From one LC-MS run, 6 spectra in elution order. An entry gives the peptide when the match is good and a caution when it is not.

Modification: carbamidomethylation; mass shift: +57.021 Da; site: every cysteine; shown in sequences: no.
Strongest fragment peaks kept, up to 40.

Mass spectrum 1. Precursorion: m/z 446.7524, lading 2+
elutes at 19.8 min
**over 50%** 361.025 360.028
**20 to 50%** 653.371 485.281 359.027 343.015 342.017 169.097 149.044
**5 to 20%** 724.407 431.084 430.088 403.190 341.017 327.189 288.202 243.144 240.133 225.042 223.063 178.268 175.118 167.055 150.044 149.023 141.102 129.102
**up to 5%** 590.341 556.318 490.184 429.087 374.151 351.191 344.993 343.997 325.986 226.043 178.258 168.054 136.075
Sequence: APIHLGER, 40% or other, 60%
Matched peaks: 169.10 b2 | 141.10 a2 | 724.41 y6 | 175.12 y1

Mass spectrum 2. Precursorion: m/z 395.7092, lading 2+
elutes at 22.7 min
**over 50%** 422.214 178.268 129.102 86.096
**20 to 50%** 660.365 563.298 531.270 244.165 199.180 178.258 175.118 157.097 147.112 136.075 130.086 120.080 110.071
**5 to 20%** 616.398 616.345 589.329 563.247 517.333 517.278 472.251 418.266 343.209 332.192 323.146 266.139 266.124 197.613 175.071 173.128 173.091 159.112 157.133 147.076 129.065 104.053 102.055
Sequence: SSVLCPK, 85% or other, 15%
Elemental formula: C33H59N9O11S | Share of listed intensity explained: 30% | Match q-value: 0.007 | From protein: Choline transporter-like protein (SLC44A1, A0A2I3N4U8) | Order not fixed by the main ion series: L4-C5
Matched peaks: 86.10 L/I immonium | 129.10 y1-H2O | 147.11 y1 | 244.17 y2 | 130.09 y1-NH3 | 147.08 a2 | 517.28 y4 | 175.07 b2 | 616.35 y5

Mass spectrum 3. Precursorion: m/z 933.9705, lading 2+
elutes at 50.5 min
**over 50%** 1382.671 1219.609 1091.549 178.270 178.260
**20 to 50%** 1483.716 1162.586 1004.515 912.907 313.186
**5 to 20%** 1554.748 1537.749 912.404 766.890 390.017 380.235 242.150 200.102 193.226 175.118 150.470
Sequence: ALQATYGASAPSMTSAALR, 90%
Elemental formula: C79H131N23O27S | Share of listed intensity explained: 61% | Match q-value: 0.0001 | From protein: Aldo-keto reductase family 7 member A2 (AKR7A2, A0A2I3MZM8) | Order not fixed by the main ion series: A1-Q3, A10-L18
Matched peaks: 1219.61 y13 | 1382.67 y14 | 1091.55 y11 | 1004.52 y10 | 1162.59 y12 | 1483.72 y15 | 313.19 b3 | 1554.75 y16 | 242.15 int. LQ | 200.10 int. QA | 175.12 y1

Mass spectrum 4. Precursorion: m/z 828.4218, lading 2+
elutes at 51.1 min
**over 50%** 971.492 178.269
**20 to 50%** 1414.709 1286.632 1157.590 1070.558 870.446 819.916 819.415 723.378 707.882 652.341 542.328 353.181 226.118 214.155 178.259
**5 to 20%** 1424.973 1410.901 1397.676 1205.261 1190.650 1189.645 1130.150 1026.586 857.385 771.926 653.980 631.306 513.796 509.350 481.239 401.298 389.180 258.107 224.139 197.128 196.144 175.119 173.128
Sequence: QIQESVTFASQVYR, 99%
Elemental formula: C73H114N20O24 | Share of listed intensity explained: 59% | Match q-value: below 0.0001 | From protein: Ankyrin 2 (ANK2, A0A2I3MZ30) | Order not fixed by the main ion series: Q1-I2, S10-Y13
Matched peaks: 971.49 y8 | 1157.59 y10 | 1414.71 y12 | 819.92 precursor-NH3++ | 1286.63 y11 | 819.42 precursor-H2O++ | 1070.56 y9 | 723.38 y6 | 214.16 a2 | 353.18 b3-NH3 | 870.45 y7 | 652.34 y5 | 175.12 y1 | 481.24 b4-H2O | 224.14 b2-H2O | 258.11 int. QE | 1397.68 y12-NH3

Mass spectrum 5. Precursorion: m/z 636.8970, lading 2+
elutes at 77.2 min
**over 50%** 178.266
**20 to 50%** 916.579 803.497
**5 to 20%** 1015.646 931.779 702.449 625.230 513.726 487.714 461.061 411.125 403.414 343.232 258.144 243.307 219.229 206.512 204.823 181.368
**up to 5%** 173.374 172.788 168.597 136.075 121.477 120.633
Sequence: SGLVLTSILTLR, 90%
Elemental formula: C57H105N15O17 | Share of listed intensity explained: 27% | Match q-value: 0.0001 | From protein: Myelin-associated glycoprotein (MAG, A0A2I3LCF0) | Order not fixed by the main ion series: S1-L3, S7-R12
Matched peaks: 803.50 y7 | 916.58 y8 | 258.14 b3 | 1015.65 y9 | 702.45 y6

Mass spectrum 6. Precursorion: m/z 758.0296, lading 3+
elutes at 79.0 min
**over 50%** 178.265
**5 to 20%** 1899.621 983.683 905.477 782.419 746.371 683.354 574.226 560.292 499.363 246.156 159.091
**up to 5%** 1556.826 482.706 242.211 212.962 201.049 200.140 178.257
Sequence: FGDILHVINASDDEWWQAR, 90%
Elemental formula: C103H146N28O31 | Share of listed intensity explained: 25% | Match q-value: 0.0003 | From protein: Disks large homolog 1 (DLG1, A0A2I3MGQ8) | Order not fixed by the main ion series: F1-H6, I8-E14, W16-Q17, A18-R19
Matched peaks: 560.29 y4 | 159.09 W immonium | 746.37 y5 | 782.42 b7 | 683.35 b6 | 246.16 y2

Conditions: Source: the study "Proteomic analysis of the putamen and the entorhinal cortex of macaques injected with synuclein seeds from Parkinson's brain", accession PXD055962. Baboons were injected in the striatum with small or large alpha-synuclein proteopathic seeds purified from Parkinson's disease brains to study prion-like spreading in primates. Proteomics of the putamen (local) and entorhinal cortex (distant) was performed to assess temporal and spatial responses to seed injection. Putamen and entorhinal cortex patches lysed in RIPA; 5 µg protein short SDS-PAGE, in-gel trypsin digestion, peptide extraction; label-free LC-MS/MS on Orbitrap Fusion Lumos. Sample details: organism: Papio (baboon). Peptides were generated by digestion with trypsin. Instrument: Orbitrap Fusion Lumos; fragmentation: HCD.